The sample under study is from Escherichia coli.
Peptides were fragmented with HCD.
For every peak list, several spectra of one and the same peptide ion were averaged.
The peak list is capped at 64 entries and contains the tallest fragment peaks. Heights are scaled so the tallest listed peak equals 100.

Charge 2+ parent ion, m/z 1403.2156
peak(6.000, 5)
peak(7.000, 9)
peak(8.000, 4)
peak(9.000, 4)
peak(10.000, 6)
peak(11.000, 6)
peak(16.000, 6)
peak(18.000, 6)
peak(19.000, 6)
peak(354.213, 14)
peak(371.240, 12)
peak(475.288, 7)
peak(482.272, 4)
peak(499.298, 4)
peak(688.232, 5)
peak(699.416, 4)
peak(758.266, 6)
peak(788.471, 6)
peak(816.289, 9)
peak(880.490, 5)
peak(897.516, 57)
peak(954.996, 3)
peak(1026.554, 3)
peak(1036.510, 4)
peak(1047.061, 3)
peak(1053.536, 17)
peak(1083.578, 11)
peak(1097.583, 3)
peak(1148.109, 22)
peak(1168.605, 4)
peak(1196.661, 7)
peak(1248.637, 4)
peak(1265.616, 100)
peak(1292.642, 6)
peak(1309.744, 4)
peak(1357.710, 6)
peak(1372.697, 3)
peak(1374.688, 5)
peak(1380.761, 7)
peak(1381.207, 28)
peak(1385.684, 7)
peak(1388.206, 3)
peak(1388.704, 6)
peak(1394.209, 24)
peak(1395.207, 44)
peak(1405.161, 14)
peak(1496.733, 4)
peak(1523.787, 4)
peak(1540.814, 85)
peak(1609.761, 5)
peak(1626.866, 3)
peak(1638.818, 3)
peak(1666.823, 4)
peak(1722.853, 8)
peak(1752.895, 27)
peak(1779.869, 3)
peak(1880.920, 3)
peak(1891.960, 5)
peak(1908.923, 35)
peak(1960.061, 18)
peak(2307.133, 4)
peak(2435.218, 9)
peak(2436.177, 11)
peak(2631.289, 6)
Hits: {"YFAETTALRPDC(cam)AIIGEPTSLQPVR": "99%"}
Chemical formula: C124H197N33O39S
Calculated mass: 2804.4167 Da
Share of listed intensity explained: 63%
Cleavages seen: 14 of 24
Fragment annotation:
371.240  y3+
499.298  y4+
699.416  y6+
897.516  y8+
1026.554  y9+
1083.578  y10+
1196.661  y11+
1309.744  y12+
1540.814  y14+
1752.895  y16+
1047.061  y19++
1097.583  y20++
1148.109  y21++
1053.536  b9+
1265.616  b11+
1609.761  b14+
1722.853  b15+
1779.869  b16+
1908.923  b17+
2307.133  b21+
2631.289  b24+
354.213  y3-NH3+
482.272  y4-NH3+
880.490  y8-NH3+
1523.787  y14-NH3+
1638.818  y15-NH3+
1036.510  b9-NH3+
1880.920  a17+
1394.209  precursor-H2O++